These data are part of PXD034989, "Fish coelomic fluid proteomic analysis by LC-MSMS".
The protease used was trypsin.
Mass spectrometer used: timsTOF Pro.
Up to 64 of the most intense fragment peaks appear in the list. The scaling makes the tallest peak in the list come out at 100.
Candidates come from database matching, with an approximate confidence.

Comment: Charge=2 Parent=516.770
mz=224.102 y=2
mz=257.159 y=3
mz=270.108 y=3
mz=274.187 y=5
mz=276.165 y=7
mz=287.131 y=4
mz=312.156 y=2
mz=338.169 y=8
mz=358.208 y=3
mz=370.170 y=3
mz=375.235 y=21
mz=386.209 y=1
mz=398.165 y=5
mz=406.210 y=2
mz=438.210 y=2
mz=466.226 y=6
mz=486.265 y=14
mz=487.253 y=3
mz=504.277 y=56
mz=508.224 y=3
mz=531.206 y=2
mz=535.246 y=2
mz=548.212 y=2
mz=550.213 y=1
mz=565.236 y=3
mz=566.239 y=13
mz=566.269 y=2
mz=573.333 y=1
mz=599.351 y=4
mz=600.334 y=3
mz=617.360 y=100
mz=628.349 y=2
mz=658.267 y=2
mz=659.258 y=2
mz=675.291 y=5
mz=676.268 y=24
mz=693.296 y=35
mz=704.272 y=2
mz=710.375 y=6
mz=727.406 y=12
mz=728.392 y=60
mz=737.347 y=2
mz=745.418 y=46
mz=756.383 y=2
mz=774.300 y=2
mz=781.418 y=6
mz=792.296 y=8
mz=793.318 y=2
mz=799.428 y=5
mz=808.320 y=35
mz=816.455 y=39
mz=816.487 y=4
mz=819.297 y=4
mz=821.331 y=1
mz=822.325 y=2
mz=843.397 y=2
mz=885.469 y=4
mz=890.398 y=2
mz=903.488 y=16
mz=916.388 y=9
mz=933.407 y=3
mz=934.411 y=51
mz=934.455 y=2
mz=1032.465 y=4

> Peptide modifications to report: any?
No.

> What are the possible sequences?
ESAQLETVR
Posterior probability: 0.99

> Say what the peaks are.
y5 617.360
y6-17 728.392
y4 504.277
y6 745.418
y7 816.455
y3 375.235
y8 903.488
y4-18 486.265
y6-18 727.406
y2 274.187
b4-18 398.165
y7-17 799.428
y8-18 885.469
y5-18 599.351
y3-17 358.208
y5-17 600.334
y2-17 257.159
b3-18 270.108
y4-17 487.253

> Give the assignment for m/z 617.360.
Assignment for m/z 617.360: y5, i.e. the last 5 residues (LETVR), charge 1+.

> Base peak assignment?
m/z 617.360 corresponds to y5, i.e. the last 5 residues (LETVR), charge 1+.

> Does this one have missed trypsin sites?
No missed sites.